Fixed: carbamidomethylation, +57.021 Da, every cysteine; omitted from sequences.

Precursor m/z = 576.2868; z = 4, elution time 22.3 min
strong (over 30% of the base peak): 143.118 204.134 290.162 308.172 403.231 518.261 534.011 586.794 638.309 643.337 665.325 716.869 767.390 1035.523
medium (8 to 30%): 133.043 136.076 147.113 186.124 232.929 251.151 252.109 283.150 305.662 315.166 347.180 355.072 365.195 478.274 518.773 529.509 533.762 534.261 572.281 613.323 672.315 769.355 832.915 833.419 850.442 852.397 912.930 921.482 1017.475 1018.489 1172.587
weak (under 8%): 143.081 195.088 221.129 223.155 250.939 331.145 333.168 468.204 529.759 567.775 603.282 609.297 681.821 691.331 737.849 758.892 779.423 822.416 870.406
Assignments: immonium C(cam) = 133.043, a2 = 143.118, y1 = 147.113, y2-H2O = 186.124, internal HG = 195.088, y2 = 204.134, internal LH-CO = 223.155, internal LH = 251.151, internal HN = 252.109, b3-H2O = 290.162, b3 = 308.172, y3-NH3 = 315.166, internal GIC = 331.145, y6^2+ = 333.168, b4-H2O = 347.180, b4 = 365.195, y4 = 403.231, internal HGIC = 468.204, b5 = 478.274, y5 = 518.261, y19^4+ = 533.762, y19^4+ M+1 = 534.011, y19^4+ M+2 = 534.261, y11^2+ = 586.794, b6 = 638.309, y12^2+ = 643.337, y6 = 665.325, b12^2+ = 691.331, y13^2+ = 716.869, y14-NH3^2+ = 758.892, y14^2+ = 767.390, b7 = 769.355, y15^2+ = 832.915, y8-NH3 = 833.419, y8 = 850.442, b8-H2O = 852.397, b8 = 870.406, y16^2+ = 912.930, y9 = 921.482, b9 = 1017.475, y10-NH3 = 1018.489, y10 = 1035.523, y11 = 1172.587
Peptide candidates:
* GLHGICMTFLHNAGKFDAQGK: 0.99
Chemical formula: C101H156N30O28S2
Precursor mass error: +1.5 ppm
Explained intensity: 83%
Protein match: Stanniocalcin-2 (STC2, O76061)
Stretches of unproven order: G1-L2, G14-K15, A18-Q19

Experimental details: The material is from Homo sapiens. Experimental condition: strain: HEK293T; material: recombinant protein purified from conditioned medium; genotype: POGLUT2 and POGLUT3 double knockout; protein: FBN1 N-terminal fragment. Digestion protease: trypsin. How were the spectra acquired? On Q Exactive, using HCD.